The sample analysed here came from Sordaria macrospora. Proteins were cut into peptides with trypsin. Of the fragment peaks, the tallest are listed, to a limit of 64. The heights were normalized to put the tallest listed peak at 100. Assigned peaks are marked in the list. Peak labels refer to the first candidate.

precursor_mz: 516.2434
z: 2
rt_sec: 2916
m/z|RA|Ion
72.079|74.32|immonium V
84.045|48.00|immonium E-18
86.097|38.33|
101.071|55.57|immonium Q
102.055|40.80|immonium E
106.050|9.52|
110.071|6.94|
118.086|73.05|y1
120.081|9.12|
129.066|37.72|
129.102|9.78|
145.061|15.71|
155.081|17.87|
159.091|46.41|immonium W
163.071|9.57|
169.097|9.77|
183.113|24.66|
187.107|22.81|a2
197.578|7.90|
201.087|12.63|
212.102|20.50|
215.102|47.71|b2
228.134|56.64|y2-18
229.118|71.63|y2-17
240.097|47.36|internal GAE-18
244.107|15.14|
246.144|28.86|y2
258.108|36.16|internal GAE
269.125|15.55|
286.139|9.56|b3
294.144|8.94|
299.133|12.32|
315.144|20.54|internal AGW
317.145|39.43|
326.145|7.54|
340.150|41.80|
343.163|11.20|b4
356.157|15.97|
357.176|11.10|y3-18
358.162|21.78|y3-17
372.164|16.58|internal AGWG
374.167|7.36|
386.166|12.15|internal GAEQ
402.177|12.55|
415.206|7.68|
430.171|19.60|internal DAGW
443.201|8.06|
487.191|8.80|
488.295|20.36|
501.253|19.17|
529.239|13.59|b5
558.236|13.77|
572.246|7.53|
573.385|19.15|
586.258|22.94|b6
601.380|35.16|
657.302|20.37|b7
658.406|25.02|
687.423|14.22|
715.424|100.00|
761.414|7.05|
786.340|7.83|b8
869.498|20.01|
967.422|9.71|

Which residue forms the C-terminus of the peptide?
Valine, symbol V.

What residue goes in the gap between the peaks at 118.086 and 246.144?
The match is glutamine (Q): gap 128.058, residue mass 128.059.

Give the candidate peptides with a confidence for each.
- VDAGWGAEQV, very high

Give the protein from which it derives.
COPI-coated vesicle protein (SMACR_04792, A0A8S9A6X6), residues 121 to 130.

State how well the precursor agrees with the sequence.
The deviation from the calculated m/z of 516.2433 is +0.3 ppm.